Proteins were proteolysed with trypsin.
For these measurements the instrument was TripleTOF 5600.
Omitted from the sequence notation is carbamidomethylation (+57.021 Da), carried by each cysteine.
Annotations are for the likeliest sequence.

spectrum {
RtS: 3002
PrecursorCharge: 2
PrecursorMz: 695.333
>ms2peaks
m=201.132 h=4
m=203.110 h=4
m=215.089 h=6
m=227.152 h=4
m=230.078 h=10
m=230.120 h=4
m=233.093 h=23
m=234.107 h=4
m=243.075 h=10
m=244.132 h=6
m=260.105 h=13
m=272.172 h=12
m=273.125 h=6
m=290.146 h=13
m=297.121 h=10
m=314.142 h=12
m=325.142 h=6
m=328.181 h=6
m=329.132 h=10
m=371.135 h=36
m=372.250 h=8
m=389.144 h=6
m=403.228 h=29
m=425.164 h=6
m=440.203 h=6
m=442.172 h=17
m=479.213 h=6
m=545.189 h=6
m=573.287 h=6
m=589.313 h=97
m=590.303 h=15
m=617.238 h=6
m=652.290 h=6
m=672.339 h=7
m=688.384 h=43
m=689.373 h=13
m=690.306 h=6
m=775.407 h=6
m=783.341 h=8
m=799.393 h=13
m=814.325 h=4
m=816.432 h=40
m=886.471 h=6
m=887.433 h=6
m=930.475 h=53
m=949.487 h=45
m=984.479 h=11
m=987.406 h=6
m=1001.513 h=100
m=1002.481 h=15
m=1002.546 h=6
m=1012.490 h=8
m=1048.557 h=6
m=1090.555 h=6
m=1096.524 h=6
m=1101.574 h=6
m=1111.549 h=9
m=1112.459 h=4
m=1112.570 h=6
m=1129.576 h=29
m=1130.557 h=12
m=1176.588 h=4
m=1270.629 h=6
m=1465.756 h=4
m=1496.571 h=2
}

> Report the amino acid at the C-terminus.
Arginine, written R.

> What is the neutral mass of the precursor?
Multiplying (m/z − 1.00728) by 2 gives a neutral mass of 1388.651 Da.

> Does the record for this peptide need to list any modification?
No, none.

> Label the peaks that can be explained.
233.093 [a_2] | 260.105 [internal-MQ] | 273.125 [y_2-NH3] | 290.146 [y_2] | 314.142 [internal-QAN] | 371.135 [b_3-H2O] | 389.144 [b_3] | 403.228 [y_3] | 442.172 [b_4-H2O] | 589.313 [y_4] | 688.384 [y_5] | 783.341 [b_7-H2O] | 816.432 [y_6] | 930.475 [y_7] | 984.479 [y_8-NH3] | 1001.513 [y_8] | 1111.549 [y_9-H2O] | 1129.576 [y_9]

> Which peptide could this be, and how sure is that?
#1 EMQANQVWLDR - 99%